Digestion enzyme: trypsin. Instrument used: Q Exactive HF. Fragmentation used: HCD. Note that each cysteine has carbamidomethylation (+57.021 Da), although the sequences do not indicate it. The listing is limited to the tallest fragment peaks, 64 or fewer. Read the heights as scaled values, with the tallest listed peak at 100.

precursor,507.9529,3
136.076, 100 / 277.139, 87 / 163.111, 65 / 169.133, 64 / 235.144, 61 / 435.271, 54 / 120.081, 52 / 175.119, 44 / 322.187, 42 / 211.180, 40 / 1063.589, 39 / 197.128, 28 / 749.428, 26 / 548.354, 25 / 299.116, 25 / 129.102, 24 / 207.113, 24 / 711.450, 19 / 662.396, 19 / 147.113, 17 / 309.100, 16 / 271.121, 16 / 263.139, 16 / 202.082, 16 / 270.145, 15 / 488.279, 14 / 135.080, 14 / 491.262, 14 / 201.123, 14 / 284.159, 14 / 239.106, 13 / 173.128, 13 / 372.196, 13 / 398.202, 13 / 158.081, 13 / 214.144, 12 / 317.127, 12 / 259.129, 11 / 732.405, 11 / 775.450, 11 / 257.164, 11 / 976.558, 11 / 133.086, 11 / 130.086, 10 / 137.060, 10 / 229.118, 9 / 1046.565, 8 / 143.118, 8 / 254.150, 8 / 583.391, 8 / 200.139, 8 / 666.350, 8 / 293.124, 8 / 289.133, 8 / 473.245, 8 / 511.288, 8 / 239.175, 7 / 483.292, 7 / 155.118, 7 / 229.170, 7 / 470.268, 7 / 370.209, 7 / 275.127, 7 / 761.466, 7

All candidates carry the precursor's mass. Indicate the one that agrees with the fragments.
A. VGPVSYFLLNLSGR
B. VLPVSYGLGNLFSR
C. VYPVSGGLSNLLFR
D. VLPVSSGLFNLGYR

C = VYPVSGGLSNLLFR. The counts of b and y ions that match are 3 for A, 1 for B, 9 for C and 1 for D.

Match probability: 99%
Identified fragments: 175.119 y(1)+; 322.187 y(2)+; 435.271 y(3)+; 548.354 y(4)+; 662.396 y(5)+; 749.428 y(6)+; 976.558 y(9)+; 1063.589 y(10)+; 263.139 b(2)+; 732.405 y(6)-NH3+; 1046.565 y(10)-NH3+; 235.144 a(2)+; 202.082 int(SGG); 284.159 int(PVS); 398.202 int(PVSGG); 511.288 int(PVSGGL); 120.081 Imm-F; 136.076 Imm-Y